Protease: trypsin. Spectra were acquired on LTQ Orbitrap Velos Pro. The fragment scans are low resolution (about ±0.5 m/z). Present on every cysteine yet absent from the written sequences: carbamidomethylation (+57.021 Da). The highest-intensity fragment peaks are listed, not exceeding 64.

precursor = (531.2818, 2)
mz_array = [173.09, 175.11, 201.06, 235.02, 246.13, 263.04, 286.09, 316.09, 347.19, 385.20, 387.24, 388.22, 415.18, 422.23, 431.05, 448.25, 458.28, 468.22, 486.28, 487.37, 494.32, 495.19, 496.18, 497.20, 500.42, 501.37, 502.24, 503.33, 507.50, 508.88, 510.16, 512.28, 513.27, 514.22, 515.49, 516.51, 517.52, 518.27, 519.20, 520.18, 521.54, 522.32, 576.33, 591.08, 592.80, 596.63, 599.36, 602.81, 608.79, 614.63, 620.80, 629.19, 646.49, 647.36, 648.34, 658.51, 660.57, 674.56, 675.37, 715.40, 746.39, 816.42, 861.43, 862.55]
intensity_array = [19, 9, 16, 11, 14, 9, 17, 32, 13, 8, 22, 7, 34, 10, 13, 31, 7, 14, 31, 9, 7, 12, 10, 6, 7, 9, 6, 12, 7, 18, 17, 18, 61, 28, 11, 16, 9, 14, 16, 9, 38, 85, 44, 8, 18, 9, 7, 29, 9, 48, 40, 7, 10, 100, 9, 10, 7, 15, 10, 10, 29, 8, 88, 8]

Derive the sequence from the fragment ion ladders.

The precursor appears at m/z 531.2818 with charge 2+; its neutral mass is 1060.549 Da.

From a start of water plus a proton (19.018), the y ions read from the C-terminal end:
y1 175.11: +156.09 = R
y2 246.13: +71.02 = A
y3 347.19: +101.06 = T
y4 448.25: +101.06 = T
y5 576.33: +128.08 = K/Q
y6 647.36: +71.03 = A
y7 746.39: +99.03 = V
y8 861.43: +115.04 = D
Subtracting the last y ion from MH+: 200.13 = tentatively A + E, or L/I + S, or T + V, order unknown

b ladder from the N-terminus, baseline proton = 1.007:
b2 201.06: +200.05 = tentatively A + E, or L/I + S, or T + V, order unknown
b3 316.09: +115.03 = D
b4 415.18: +99.09 = V
b5 486.28: +71.10 = A
b7 715.40: +229.12 = tentatively D + N, or K/Q + T, order unknown
b8 816.42: +101.02 = T
Subtract the last b ion from the whole peptide (MH+, less water): 227.13 = tentatively A + R, or K/Q + V, or L/I + N, order unknown

Together the steps give [gap 200.05]DVA(K/Q)TTAR, with each open stretch written as its mass.

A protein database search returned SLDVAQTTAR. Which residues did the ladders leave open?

Gap 200.05 -> SL (200.116)
The whole peptide comes to 1060.551 Da, against 1060.549 measured.

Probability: 99%
Peaks accounted for: 175.11 is y1, 246.13 is y2, 347.19 is y3, 448.25 is y4, 576.33 is y5, 647.36 is y6, 746.39 is y7, 861.43 is y8, 201.06 is b2, 316.09 is b3, 415.18 is b4, 486.28 is b5, 715.40 is b7, 816.42 is b8, 629.19 is y6-H2O, 468.22 is b5-H2O, 173.09 is a2, 387.24 is a4, 458.28 is a5, 522.32 is precursor-H2O 2+, 487.37 is b5 isotope, 648.34 is y6 isotope, 862.55 is y8 isotope